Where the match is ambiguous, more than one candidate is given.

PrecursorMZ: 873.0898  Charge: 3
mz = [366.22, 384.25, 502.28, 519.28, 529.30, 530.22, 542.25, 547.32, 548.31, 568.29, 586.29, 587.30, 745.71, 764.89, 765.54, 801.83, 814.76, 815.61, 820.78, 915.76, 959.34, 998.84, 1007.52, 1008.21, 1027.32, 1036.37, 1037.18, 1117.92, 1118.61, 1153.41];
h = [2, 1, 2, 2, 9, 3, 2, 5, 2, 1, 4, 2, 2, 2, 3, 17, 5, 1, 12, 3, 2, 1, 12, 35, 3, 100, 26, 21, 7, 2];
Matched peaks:
915.76	y14++
1007.52	y16++ +PS
1036.37	y17++ +G
1117.92	y18++ +Y
801.83	y20+++ +PA
820.78	y21+++ +G
547.32	b6
529.30	b6-H2O
586.29	b7-H2O
530.22	b6-H2O isotope
548.31	b6 isotope
587.30	b7-H2O isotope
Proposed peptide: TGGPAYGPSSDVSTASETESEK[+304.2071]R (confidence 90%)
Mods: a TMTpro tag on K22
Elemental formula: C102[13C]7H174N28[15N]2O44
Calculated mass: 2616.2476 Da
Precursor error: -0.0 ppm
Protein match: RNA-binding protein FXR2 (FXR2, P51116)
Protein positions: 438-460
Taxon: Homo sapiens
Neutral mass: 2616.248 Da
Stretches of unproven order: T1-G2, P4-A5, P8-S9, S10-R23

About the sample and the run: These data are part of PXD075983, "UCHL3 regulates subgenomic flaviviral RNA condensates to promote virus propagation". Origin (species): Homo sapiens. Recorded for this sample: strain: HEK293; material: streptavidin pulldown of cell lysate; extract: biotinylated proteins (BASU proximity labelling, streptavidin enrichment); mixed conditions: ZIKV sfRNA-BoxB or control RNA motif, Zika virus or mock infection. Protein digestion was performed with trypsin. The fragmentation method was CID, and the measurements were made on Q Exactive HF. Fragment tolerance: 0.5 m/z.